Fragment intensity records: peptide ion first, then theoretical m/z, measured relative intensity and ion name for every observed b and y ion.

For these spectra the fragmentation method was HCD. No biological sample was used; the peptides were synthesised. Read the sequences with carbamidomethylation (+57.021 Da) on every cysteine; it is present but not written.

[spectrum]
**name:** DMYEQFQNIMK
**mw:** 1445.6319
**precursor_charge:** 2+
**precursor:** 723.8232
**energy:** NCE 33
# Ion m/z	I(rel) (%)	Ion
147.11	54	y1
247.07	100	b2
278.15	54	y2
390.71	4	y6++
391.24	17	y3
410.14	25	b3
505.28	44	y4
519.26	4	y8++
539.18	11	b4
633.34	33	y5
667.24	4	b5
780.41	75	y6
908.47	64	y7
1037.51	69	y8
1200.57	38	y9

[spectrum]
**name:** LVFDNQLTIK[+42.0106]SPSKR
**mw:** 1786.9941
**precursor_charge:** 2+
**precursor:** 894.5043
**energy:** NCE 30
# Ion m/z	I(rel) (%)	Ion
175.12	21	y1
213.16	34	b2
303.21	2	y2
360.23	5	b3
390.25	1	y3
475.26	7	b4
487.30	46	y4
536.33	2	y9++
574.33	70	y5
589.30	7	b5
600.36	2	y10++
657.38	25	y11++
714.89	13	y12++
717.36	15	b6
744.44	68	y6
788.43	49	y13++
830.44	10	b7
837.96	9	y14++
857.52	46	y7
931.49	5	b8
958.57	100	y8
1044.57	2	b9
1071.65	61	y9
1199.71	17	y10
1313.75	14	y11
1428.78	14	y12
1575.85	15	y13

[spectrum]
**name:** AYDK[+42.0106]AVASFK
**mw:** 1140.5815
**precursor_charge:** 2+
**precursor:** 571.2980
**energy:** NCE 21
# Ion m/z	I(rel) (%)	Ion
147.11	7	y1
235.11	37	b2
294.18	8	y2
350.13	11	b3
381.21	26	y3
396.73	4	y7++
452.25	32	y4
454.25	36	y8++
520.24	17	b4
535.78	30	y9++
551.32	25	y5
591.28	14	b5
622.36	38	y6
690.35	17	b6
761.38	12	b7
792.46	19	y7
848.41	4	b8
907.49	100	y8
995.48	1	b9

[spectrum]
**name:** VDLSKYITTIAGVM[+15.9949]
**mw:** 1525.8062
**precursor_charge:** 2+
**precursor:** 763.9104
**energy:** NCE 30
# Ion m/z	I(rel) (%)	Ion
166.05	100	y1
215.10	5	b2
265.12	24	y2
322.14	22	y3
328.19	3	b3
393.18	29	y4
415.22	3	b4
506.26	5	y5
511.28	1	b9++
543.31	6	b5
567.82	2	b10++
607.31	3	y6
706.38	11	b6
708.36	2	y7
819.46	11	b7
920.51	4	b8
1021.56	8	b9
1134.64	4	b10
1205.68	2	b11
1262.70	5	b12
1361.77	2	b13

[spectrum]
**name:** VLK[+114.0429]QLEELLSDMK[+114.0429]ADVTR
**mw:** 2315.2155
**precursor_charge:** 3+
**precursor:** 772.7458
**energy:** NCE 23
# Ion m/z	I(rel) (%)	Ion
175.12	13	y1
213.16	22	b2
276.17	17	y2
375.24	18	y3
402.22	9	y6++
455.30	33	b3
467.74	24	y7++
490.26	17	y4
525.26	20	y8++
534.31	21	b8++
561.30	56	y5
568.77	59	y9++
583.36	11	b4
590.85	28	b9++
625.31	23	y10++
681.86	18	y11++
696.44	13	b5
746.38	17	y12++
803.44	34	y6
810.90	32	y13++
825.48	16	b6
867.44	22	y14++
878.47	40	b13++
931.47	67	y15++
971.50	33	b15++
1049.50	28	y8
1052.54	100	y16++
1067.61	28	b8
1071.56	12	b17++
1136.54	38	y9
1180.69	23	b9
1267.73	9	b10